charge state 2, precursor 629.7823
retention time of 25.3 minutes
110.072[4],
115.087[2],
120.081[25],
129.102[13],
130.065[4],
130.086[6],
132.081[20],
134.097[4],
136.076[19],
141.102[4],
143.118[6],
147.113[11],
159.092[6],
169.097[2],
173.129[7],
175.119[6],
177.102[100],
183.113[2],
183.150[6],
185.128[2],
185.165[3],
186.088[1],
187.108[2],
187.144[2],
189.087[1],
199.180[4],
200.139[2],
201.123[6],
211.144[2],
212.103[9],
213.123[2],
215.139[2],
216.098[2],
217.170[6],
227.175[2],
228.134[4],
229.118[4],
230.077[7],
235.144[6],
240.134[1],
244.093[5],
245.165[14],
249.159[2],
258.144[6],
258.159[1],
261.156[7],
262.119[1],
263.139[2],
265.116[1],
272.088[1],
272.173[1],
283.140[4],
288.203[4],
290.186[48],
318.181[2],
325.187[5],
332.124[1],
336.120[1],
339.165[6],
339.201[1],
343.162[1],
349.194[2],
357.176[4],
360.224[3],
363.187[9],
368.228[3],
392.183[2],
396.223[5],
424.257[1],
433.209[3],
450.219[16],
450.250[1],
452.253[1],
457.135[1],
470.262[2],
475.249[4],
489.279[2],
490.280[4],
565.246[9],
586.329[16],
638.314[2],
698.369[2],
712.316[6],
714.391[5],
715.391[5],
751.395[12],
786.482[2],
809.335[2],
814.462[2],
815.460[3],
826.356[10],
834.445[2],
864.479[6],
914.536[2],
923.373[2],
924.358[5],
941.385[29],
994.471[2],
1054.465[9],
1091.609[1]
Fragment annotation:
- imm F, 120.081
- y_1-H2O, 129.102
- y_1-NH3, 130.086
- y_1, 147.113
- a_1, 177.102
- int. LD-CO, 201.123
- int. LD, 229.118
- int. DN, 230.077
- y_2-H2O, 258.144
- int. NF, 262.119
- a_2, 290.186
- b_2, 318.181
- int. LDN, 343.162
- y_3, 363.187
- b_3, 433.209
- y_4, 450.219
- y_5, 565.246
- y_6, 712.316
- y_7, 826.356
- y_8-H2O, 923.373
- y_8-NH3, 924.358
- y_8, 941.385
- y_9, 1054.465
Best match: [Carbamidomethyl]-FLDNFDSSEK [85%]
Modifications: carbamidomethylation on the N-terminus | Calculated mass: 1257.5513 Da | Intensity explained: 52% | Protein match: Calcyphosin (CAPS, Q13938) | Position in protein: 230-239 | Observed mass: 1257.550 Da

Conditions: The sample material stems from Homo sapiens. Digestion enzyme: trypsin. The measurements were made on Q Exactive HF.